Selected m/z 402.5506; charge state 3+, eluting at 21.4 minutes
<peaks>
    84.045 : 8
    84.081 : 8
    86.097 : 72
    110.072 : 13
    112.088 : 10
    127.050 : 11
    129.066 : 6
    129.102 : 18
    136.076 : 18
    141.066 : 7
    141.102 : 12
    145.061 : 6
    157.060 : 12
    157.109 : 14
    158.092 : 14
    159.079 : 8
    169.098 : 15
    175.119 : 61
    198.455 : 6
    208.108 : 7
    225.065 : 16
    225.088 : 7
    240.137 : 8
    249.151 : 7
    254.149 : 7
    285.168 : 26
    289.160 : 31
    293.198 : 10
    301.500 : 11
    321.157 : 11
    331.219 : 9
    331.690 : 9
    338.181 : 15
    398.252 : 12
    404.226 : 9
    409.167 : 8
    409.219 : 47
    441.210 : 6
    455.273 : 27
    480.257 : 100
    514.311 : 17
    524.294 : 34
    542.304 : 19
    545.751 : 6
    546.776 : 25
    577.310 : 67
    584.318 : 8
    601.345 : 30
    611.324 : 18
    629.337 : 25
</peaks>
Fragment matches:
  84.045 immonium Q-NH3
  86.097 immonium L/I
  112.088 immonium R-NH3
  127.050 int GS-H2O
  136.076 immonium Y
  141.102 int PA-CO
  145.061 int GS
  157.109 y1-H2O
  158.092 y1-NH3
  169.098 int PA
  175.119 y1
  285.168 b2
  289.160 y5 2+
  321.157 y2-NH3
  338.181 y2
  398.252 b3
  409.219 y3
  455.273 b4
  480.257 y4
  514.311 a5
  524.294 b5-H2O
  542.304 b5
  577.310 y5
  601.345 a6
  611.324 b6-H2O
  629.337 b6
Candidate: RQLGSSPAAYR (0.99)
Mods: none
Molecular formula: C51H84N18O16
Calculated monoisotopic mass: 1204.6313 Da
Error: -1.1 ppm
Intensity explained: 76%
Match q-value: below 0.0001
Taxon: Streptomyces peucetius
Observed mass: 1204.630 Da
Order not shown by the fragments: R1-Q2

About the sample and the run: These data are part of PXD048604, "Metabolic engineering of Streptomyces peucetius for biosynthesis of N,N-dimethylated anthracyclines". Organism(s): Streptomyces peucetius subsp. caesius. The sample was digested using trypsin. Precursors were fragmented using HCD; instrument: Q Exactive HF.